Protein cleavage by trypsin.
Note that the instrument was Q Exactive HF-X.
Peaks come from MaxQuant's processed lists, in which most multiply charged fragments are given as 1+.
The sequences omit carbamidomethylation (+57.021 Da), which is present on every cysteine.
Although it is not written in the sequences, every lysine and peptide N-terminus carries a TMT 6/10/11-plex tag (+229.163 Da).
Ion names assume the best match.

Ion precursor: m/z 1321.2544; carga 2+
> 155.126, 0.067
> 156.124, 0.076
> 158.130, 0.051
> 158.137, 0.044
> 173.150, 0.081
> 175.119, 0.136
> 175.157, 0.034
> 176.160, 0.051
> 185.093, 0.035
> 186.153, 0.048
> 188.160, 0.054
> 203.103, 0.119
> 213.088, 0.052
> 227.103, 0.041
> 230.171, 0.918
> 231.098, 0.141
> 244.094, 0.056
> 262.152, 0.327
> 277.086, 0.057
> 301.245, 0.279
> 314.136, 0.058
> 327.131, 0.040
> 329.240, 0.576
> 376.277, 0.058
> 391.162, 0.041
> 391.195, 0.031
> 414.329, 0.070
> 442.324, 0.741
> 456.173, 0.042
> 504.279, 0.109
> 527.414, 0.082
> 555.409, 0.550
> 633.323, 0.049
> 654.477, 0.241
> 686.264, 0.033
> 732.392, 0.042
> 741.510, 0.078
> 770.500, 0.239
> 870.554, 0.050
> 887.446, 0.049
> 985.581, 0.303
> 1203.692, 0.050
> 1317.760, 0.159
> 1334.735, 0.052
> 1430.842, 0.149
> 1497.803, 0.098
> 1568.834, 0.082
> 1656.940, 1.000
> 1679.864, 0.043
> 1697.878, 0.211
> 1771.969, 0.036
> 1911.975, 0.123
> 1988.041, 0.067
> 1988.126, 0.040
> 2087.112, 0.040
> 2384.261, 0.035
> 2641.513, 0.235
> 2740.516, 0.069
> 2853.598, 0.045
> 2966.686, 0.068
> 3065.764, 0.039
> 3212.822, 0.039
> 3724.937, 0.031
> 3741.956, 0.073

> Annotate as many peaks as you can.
{"y1 +K": 376.277, "y5": 770.500, "y9": 1317.760, "y10 +L": 1430.842, "y12 +PE": 1656.940, "y13 +D": 1771.969, "y15 +SE": 1988.041, "y16 +V": 2087.112, "b1 +V": 329.240, "b2 +L": 442.324, "b3 +I": 555.409, "b4 +V": 654.477, "b5 +S": 741.510, "b6 +E": 870.554, "b7 +D": 985.581, "a1": 301.245, "a2": 414.329, "a3": 527.414, "prec": 2641.513, "internal DP-CO": 185.093, "internal DP": 213.088, "internal PE": 227.103, "cleaved tag": 230.171}

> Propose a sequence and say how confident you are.
VLIVSEDPELPYMRPPLSK - firm, 99%

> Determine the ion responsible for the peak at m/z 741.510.
The ion observed at m/z 741.510 is b5. It represents the first 5 residues (VLIVS), charge 1+.

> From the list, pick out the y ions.
y1, y5, y9, y10, y12, y13, y15 and y16.

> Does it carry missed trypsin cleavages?
There are none.

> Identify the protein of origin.
Apoptosis-inducing factor 1, mitochondrial (AIFM1, O95831), residues 159 to 177.